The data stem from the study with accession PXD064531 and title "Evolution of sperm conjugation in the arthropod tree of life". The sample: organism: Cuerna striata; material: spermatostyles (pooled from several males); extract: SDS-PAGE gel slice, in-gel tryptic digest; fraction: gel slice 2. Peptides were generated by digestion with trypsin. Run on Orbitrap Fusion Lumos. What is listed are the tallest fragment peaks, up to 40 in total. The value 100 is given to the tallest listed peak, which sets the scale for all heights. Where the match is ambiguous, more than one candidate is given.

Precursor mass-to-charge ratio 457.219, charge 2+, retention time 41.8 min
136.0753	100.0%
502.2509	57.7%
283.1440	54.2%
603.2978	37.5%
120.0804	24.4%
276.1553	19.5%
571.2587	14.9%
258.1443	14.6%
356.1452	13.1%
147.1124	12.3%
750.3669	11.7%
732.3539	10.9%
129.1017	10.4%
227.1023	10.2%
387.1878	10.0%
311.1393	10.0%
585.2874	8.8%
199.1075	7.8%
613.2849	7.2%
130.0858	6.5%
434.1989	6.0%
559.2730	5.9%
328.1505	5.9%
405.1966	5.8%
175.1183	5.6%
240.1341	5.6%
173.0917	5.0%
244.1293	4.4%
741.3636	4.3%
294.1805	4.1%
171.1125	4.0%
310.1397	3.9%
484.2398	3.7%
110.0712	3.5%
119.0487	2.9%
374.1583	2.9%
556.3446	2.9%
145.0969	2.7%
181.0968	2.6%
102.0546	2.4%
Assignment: YFTPEEK
Probability correct: 0.99
PTMs: none
Calculated mass: 912.4229 Da
Explained intensity: 85%
Bond coverage: 6 of 6
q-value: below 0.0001
Protein match: Peptidase M13 N-terminal domain-containing protein (g.31834, A0A1B6GFT8)
Location: 227-233
Stretches of unproven order: none
Explained peaks:
E immonium	102.0546
F immonium	120.0804
y1-H2O	129.1017
y1-NH3	130.0858
Y immonium	136.0753
y1	147.1124
internal TP-CO	171.1125
internal TP-H2O	181.0968
internal TP	199.1075
internal PE	227.1023
y2-H2O	258.1443
y2	276.1553
a2	283.1440
internal TPE-H2O	310.1397
b2	311.1393
internal TPE	328.1505
internal PEE	356.1452
y3-H2O	387.1878
y3	405.1966
y4-H2O	484.2398
y4	502.2509
y5-H2O	585.2874
y5	603.2978
y6-H2O	732.3539
y6	750.3669
Apparently also in the isolation window: TAAVHSGDR (2+), giving b2 173.0917, y1 175.1183, b3 244.1293, y4 434.1989, y5 571.2587, y7 741.3636